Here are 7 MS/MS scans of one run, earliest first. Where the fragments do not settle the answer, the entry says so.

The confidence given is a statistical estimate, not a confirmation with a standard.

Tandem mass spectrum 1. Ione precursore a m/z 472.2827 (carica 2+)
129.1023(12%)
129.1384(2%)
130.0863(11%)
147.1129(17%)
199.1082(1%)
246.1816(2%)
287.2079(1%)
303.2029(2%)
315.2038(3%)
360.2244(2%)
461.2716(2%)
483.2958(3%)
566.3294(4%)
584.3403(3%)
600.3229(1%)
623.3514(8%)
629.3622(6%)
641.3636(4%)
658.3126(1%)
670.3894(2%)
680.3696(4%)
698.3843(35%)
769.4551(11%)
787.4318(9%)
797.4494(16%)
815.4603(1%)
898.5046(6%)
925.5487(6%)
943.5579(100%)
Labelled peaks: 147.1129 y1 +K; 246.1816 y2 +V; 303.2029 y3 +G; 360.2244 y4 +G; 461.2716 y5 +T; 629.3622 y7 +PA; 787.4318 y9 +SA; 315.2038 b3 +(+28.03)-KSA; 483.2958 b5 +PA; 584.3403 b6 +T; 641.3636 b7 +G; 698.3843 b8 +G; 797.4494 b9 +V; 129.1023 y1-18; 130.0863 y1-17; 566.3294 b6-18; 623.3514 b7-18; 680.3696 b8-18; 129.1384 a1; 287.2079 a3; 670.3894 a8; 769.4551 a9; 943.5579 precursor
Ranked matches:
1. (+28.03)-KSAPATGGVK | 65%
2. K(+28.03)SAPATGGVK | 20%
The site of the modification is ambiguous.
Measured neutral mass: 942.551 Da

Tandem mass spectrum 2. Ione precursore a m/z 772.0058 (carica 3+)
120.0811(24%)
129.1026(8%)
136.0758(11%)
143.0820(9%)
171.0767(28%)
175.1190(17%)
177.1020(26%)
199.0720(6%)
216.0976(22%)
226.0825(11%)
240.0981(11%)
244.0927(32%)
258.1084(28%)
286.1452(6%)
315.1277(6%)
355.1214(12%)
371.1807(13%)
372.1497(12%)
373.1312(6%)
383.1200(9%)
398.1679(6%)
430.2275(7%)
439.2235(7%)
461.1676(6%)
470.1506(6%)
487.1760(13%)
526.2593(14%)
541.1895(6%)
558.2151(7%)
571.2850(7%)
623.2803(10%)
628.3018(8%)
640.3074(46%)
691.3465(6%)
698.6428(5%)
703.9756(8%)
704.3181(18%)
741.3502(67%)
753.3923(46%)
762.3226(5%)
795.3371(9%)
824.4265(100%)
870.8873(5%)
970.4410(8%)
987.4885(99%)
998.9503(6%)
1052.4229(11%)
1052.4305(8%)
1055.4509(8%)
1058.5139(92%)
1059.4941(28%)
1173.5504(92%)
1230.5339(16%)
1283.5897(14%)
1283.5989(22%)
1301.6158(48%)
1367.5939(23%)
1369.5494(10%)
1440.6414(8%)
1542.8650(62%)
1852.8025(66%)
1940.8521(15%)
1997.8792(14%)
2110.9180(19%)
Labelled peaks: 175.1190 y1 +R; 571.2850 y5; 286.1452 y5(2+); 628.3018 y6 +G; 741.3502 y7 +P(+15.99); 371.1807 y7(2+); 1230.5339 y12; 1367.5939 y13 +H; 1852.8025 y18; 998.9503 y20(2+) +GS; 1055.4509 y21(2+) +P(+15.99); 703.9756 y21(3+); 1369.5494 b14; 177.1020 a2; 240.0981 int P(+15.99)GS-18; 258.1084 int P(+15.99)GS; 315.1277 int GSP(+15.99)G; 623.2803 int P(+15.99)GSDIH; 120.0811 F immonium
Ranked matches:
1. GFP(+15.99)GSP(+15.99)GSDIHGDP(+15.99)GFP(+15.99)GPP(+15.99)GER | 65%
Measured neutral mass: 2312.996 Da

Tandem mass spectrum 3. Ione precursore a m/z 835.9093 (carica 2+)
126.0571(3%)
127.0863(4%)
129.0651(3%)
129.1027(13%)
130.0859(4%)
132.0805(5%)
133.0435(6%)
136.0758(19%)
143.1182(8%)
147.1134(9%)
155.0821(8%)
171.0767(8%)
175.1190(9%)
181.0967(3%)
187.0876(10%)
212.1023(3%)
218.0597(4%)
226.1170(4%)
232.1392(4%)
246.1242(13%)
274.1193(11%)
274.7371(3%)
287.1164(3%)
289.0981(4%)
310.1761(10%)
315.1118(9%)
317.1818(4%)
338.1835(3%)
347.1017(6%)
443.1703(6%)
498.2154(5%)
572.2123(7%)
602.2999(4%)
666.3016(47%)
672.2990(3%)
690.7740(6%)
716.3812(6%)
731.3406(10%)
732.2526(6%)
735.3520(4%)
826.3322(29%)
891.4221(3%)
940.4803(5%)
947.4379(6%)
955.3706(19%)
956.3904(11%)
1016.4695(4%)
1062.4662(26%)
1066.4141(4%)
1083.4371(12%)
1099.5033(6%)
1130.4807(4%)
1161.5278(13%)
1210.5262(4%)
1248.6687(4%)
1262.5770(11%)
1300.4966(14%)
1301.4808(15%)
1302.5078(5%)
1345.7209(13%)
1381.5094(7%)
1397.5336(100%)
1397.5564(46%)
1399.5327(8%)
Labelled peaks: none
Ranked matches: not identified
Measured neutral mass: 1669.804 Da

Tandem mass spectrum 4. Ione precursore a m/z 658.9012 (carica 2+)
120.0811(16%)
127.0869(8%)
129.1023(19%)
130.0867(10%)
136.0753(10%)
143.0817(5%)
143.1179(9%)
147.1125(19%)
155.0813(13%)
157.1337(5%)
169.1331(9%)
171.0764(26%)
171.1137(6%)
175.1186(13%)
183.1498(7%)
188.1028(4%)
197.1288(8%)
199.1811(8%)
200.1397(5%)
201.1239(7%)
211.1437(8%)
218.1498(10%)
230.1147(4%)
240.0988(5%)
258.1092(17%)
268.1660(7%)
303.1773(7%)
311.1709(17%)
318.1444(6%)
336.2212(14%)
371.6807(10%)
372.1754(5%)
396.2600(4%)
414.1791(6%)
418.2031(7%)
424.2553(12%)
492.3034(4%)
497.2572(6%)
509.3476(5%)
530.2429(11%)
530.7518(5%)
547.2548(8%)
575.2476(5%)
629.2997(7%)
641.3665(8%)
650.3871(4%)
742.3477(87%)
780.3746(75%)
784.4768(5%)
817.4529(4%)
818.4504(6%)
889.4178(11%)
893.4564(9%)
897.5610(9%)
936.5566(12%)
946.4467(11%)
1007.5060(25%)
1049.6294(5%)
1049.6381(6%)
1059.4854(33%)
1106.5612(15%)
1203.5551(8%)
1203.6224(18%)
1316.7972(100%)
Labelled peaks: 147.1125 y1 +K; 218.1498 y2 +A; 936.5566 y8; 1049.6381 y9 +L; 155.0813 b2 +GP; 268.1660 b3 +L; 784.4768 b7; 897.5610 b8 +L; 129.1023 y1-18; 130.0867 y1-17; 200.1397 y2-18; 201.1239 y2-17; 127.0869 a2; 650.3871 precursor-17(2+); 1316.7972 precursor; 120.0811 F immonium
Ranked matches:
1. GPLLNK(+14.02)FLTTAK | 40%
Measured neutral mass: 1315.788 Da

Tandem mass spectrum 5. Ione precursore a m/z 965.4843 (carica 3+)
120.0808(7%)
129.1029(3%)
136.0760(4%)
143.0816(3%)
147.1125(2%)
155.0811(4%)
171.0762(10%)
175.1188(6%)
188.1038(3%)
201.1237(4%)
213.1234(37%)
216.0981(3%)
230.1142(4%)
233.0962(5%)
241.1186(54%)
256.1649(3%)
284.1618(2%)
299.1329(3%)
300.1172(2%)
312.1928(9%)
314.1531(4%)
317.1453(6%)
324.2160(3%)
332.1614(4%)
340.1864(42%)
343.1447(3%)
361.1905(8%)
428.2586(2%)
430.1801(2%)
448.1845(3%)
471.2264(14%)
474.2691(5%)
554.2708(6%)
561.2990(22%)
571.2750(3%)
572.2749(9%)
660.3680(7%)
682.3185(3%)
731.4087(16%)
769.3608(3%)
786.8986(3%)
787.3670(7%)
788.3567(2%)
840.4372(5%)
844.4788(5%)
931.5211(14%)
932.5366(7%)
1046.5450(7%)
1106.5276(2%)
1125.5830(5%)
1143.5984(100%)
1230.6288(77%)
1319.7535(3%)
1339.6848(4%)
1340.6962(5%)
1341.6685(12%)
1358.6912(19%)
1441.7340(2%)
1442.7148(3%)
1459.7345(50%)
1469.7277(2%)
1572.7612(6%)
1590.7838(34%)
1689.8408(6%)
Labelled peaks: 175.1188 y1 +R; 474.2691 y4 +LGE; 561.2990 y5 +S; 660.3680 y6 +V; 731.4087 y7 +A; 844.4788 y8 +L; 931.5211 y9 +S; 1046.5450 y10 +D; 1143.5984 y11 +P; 1230.6288 y12 +S; 1358.6912 y13 +Q; 1459.7345 y14 +T; 1590.7838 y15 +M; 1689.8408 y16 +V; 1125.5830 y11-18; 1340.6962 y13-18; 1341.6685 y13-17; 1441.7340 y14-18; 1442.7148 y14-17; 1572.7612 y15-18; 786.8986 y15-18(2+); 188.1038 int QS-28; 201.1237 int IS; 216.0981 int QS; 230.1142 int TQ; 233.0962 int MT; 299.1329 int TQS-18; 300.1172 int SPD; 314.1531 int VMT-18; 317.1453 int TQS; 332.1614 int VMT; 448.1845 int MTQS; 136.0760 Y immonium
Ranked matches:
1. LLW(+15.99)ISGAYGDIVMTQSPDSLAVSLGER | 90%
Mods: oxidation on W3
Formula: C128H204N32O42S
Taxon: Homo sapiens
Measured neutral mass: 2893.431 Da

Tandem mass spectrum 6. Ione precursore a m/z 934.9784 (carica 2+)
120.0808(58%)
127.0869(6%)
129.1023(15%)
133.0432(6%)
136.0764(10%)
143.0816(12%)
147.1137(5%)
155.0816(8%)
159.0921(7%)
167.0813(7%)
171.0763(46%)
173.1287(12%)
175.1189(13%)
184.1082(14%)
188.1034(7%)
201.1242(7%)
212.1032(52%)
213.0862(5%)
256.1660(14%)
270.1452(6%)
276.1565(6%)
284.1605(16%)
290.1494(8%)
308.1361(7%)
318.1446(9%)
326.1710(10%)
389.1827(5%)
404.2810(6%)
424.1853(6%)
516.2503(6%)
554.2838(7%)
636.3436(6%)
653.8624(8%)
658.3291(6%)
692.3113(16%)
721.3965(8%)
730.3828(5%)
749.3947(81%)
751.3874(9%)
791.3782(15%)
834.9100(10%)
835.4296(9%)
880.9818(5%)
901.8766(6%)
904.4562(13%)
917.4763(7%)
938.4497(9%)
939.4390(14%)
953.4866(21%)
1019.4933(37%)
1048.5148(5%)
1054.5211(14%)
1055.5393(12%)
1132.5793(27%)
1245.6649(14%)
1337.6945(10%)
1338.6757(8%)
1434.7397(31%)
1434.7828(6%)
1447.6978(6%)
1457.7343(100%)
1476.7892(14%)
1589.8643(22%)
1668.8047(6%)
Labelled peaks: 147.1137 y1 +K; 276.1565 y2 +E; 692.3113 y6; 791.3782 y7 +V; 904.4562 y8 +L; 1019.4933 y9 +D; 1132.5793 y10 +L; 1245.6649 y11 +L; 1457.7343 y13 +PD; 834.9100 y15(2+) +PN; 201.1242 b2 +VT; 129.1023 y1-18; 173.1287 a2; 326.1710 int PDL; 424.1853 int PNPD; 554.2838 int PDLLD
Ranked matches:
1. VTPNPDLLDLVQ(+0.98)TADEK | 95%
Mods: deamidation on Q12
Formula: C81H133N19O31
Taxon: Homo sapiens
Measured neutral mass: 1867.942 Da

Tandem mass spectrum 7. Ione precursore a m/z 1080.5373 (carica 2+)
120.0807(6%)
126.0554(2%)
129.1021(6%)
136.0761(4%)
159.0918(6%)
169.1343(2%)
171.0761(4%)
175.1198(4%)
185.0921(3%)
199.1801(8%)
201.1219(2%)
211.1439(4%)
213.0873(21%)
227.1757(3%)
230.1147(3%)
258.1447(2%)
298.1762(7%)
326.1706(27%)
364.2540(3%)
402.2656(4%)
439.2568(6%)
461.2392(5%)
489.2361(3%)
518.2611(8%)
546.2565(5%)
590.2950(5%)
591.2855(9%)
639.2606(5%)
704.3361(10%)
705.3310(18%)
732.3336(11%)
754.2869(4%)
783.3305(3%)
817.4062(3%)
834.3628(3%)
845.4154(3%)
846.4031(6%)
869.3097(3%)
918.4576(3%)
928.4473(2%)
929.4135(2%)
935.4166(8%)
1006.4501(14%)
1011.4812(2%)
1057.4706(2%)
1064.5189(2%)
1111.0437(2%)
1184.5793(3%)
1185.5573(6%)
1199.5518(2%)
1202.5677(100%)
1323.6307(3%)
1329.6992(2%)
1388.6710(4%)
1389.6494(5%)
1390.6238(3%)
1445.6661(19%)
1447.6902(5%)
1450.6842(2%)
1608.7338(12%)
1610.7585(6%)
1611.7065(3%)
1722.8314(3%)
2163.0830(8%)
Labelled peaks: 590.2950 y4; 705.3310 y5 +N(+0.98); 834.3628 y6 +E; 935.4166 y7 +T; 1006.4501 y8 +A; 1202.5677 y10 +PV; 1388.6710 y11 +W; 1445.6661 y12 +G; 1608.7338 y13 +Y; 227.1757 b2 +LL; 439.2568 b4 +PD; 129.1021 y1-18; 258.1447 y2-17; 1184.5793 y10-18; 1185.5573 y10-17; 199.1801 a2; 185.0921 int PD-28; 211.1439 int LP; 213.0873 int PD; 326.1706 int LPD; 489.2361 int PDIY; 546.2565 int PDIYG; 732.3336 int PDIYGW; 136.0761 Y immonium; 159.0918 W immonium
Ranked matches:
1. LLPDIYGWPVATEN(+0.98)WEQK | 75%
2. LLPDIYGWPVATENWEQ(+0.98)K | 20%
The site of the modification is ambiguous.
Taxon: Homo sapiens
Measured neutral mass: 2159.060 Da

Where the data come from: The material is from Homo sapiens. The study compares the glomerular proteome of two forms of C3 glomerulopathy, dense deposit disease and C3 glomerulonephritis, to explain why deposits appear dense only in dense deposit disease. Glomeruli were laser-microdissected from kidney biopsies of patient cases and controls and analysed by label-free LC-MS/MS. Protease for the digest: trypsin.